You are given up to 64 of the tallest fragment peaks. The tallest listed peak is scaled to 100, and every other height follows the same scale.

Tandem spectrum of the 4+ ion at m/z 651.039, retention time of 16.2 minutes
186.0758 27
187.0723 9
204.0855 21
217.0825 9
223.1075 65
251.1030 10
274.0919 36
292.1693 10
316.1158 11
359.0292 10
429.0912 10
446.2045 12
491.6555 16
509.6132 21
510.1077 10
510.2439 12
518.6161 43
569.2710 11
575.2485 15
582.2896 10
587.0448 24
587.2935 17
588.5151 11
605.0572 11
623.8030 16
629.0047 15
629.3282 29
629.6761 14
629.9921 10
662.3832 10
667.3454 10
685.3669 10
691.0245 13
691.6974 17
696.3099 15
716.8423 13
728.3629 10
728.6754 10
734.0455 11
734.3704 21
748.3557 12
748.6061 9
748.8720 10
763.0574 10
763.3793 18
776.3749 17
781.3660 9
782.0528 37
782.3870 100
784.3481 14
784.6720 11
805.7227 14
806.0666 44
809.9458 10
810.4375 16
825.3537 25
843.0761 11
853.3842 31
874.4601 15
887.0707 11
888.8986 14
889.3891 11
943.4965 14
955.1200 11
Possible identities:
1. SYKMADEAGSEADHEGTHSTKRGH 0.90
Modifications: none; Chemical formula: C105H161N35O41S; Intensity explained: 24%; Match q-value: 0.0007; Species: Homo sapiens; Residues the ladder does not order: S1-Y2, K3-M4, A5-D6, G9-S10, A12-D13, H14-H18, S19-H24
Annotation:
a2: 223.1075
b2: 251.1030
internal ADE: 316.1158
internal KMAD: 446.2045
b4: 510.2439
y22^4: 588.5151
y11^2: 623.8030
y6: 685.3669
b6: 696.3099
y13^2: 716.8423
y14^2: 781.3660
y22^3: 784.3481
b7: 825.3537
y16^2: 853.3842
y17^2: 888.8986

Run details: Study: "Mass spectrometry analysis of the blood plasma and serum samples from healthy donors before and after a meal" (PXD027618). Organism of origin: Homo sapiens. Experimental condition: material: blood serum; clinical group: healthy; extract: endogenous peptides (below 10 kDa ultrafiltrate, C18 desalted). Digestion protocol: none (no protease). The instrument was Q Exactive HF.